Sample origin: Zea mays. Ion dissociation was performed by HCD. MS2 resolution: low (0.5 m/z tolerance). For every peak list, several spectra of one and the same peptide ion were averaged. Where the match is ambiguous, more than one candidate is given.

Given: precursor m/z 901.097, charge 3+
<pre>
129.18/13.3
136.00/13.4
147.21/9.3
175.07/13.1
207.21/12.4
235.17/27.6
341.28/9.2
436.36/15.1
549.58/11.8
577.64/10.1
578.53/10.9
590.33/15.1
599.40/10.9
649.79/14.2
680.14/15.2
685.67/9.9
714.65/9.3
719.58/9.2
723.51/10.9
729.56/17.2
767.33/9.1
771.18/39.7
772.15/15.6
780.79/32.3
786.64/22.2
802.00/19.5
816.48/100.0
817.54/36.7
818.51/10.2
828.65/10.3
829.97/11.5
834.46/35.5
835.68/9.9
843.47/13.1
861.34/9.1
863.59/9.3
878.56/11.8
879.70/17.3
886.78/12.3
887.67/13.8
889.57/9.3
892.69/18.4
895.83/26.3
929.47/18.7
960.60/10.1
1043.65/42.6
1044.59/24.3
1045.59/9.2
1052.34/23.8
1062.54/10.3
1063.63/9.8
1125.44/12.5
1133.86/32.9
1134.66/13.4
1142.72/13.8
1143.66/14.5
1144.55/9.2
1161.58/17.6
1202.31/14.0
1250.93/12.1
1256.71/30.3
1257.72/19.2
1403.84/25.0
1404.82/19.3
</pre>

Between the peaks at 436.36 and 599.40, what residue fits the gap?
Gap: 163.04 | Match: tyrosine (Y) | Residue mass: 163.06

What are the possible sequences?
  NSPHYGDQYVHFNVNIPENLTSR - 99%

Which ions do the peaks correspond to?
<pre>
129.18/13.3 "unassigned"
136.00/13.4 "Y immonium"
147.21/9.3 "unassigned"
175.07/13.1 "y1"
207.21/12.4 "unassigned"
235.17/27.6 "unassigned"
341.28/9.2 "unassigned"
436.36/15.1 "b4"
549.58/11.8 "unassigned"
577.64/10.1 "unassigned"
578.53/10.9 "unassigned"
590.33/15.1 "y5"
599.40/10.9 "b5"
649.79/14.2 "b11^2+"
680.14/15.2 "unassigned"
685.67/9.9 "unassigned"
714.65/9.3 "unassigned"
719.58/9.2 "unassigned"
723.51/10.9 "b12^2+"
729.56/17.2 "unassigned"
767.33/9.1 "unassigned"
771.18/39.7 "y13^2+"
772.15/15.6 "unassigned"
780.79/32.3 "b13^2+ or b20^3+"
786.64/22.2 "unassigned"
802.00/19.5 "y20^3+"
816.48/100.0 "y7"
817.54/36.7 "y7 iso1"
818.51/10.2 "unassigned"
828.65/10.3 "unassigned"
829.97/11.5 "b14^2+"
834.46/35.5 "y21^3+"
835.68/9.9 "unassigned"
843.47/13.1 "unassigned"
861.34/9.1 "unassigned"
863.59/9.3 "unassigned"
878.56/11.8 "unassigned"
879.70/17.3 "unassigned"
886.78/12.3 "unassigned"
887.67/13.8 "unassigned"
889.57/9.3 "unassigned"
892.69/18.4 "unassigned"
895.83/26.3 "unassigned"
929.47/18.7 "y8"
960.60/10.1 "unassigned"
1043.65/42.6 "y9"
1044.59/24.3 "y9 iso1"
1045.59/9.2 "unassigned"
1052.34/23.8 "y18^2+"
1062.54/10.3 "b9"
1063.63/9.8 "unassigned"
1125.44/12.5 "unassigned"
1133.86/32.9 "y19^2+"
1134.66/13.4 "unassigned"
1142.72/13.8 "y10"
1143.66/14.5 "unassigned"
1144.55/9.2 "unassigned"
1161.58/17.6 "b10"
1202.31/14.0 "y20^2+"
1250.93/12.1 "y21^2+"
1256.71/30.3 "y11"
1257.72/19.2 "y11 iso1"
1403.84/25.0 "y12"
1404.82/19.3 "y12 iso1"
</pre>

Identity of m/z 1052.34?
Ion: y18^2+. m/z: 1052.34. Corresponds to the last 18 residues (GDQYVHFNVNIPENLTSR), charge 2+.